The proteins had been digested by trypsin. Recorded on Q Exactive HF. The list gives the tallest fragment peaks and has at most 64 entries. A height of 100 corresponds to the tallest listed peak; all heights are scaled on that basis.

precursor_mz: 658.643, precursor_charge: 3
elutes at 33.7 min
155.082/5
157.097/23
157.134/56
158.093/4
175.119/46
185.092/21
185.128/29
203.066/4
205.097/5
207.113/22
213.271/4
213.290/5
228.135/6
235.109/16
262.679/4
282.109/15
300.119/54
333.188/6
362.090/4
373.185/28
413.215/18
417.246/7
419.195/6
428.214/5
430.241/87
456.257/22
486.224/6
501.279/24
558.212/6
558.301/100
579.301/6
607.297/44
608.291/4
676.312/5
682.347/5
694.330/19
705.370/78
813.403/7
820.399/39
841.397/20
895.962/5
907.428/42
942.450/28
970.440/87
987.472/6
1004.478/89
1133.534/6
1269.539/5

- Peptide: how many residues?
  Peptide length = 18 residues.

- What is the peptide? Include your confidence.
  SERPHSFEPSDFGAPTGR
Confidence: 0.99

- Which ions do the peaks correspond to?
  - 558.301: y6
- 1004.478: y10
- 970.440: b8
- 430.241: y4
- 705.370: y7
- 300.119: int(PSD)
- 175.119: y1
- 607.297: b5
- 907.428: y9
- 820.399: y8
- 942.450: a8
- 373.185: b3
- 501.279: y5
- 157.097: int(PS-CO)
- 207.113: y4-NH3++
- 185.092: int(PS)
- 841.397: b7
- 694.330: b6
- 413.215: y4-NH3
- 235.109: int(SF)
- 282.109: int(PSD-H2O)
- 813.403: a7
- 579.301: a5
- 333.188: y3
- 1133.534: y11
- 205.097: int(FG)
- 1269.539: b11
- 676.312: b6-H2O
- 203.066: int(SD)
- 158.093: y1-NH3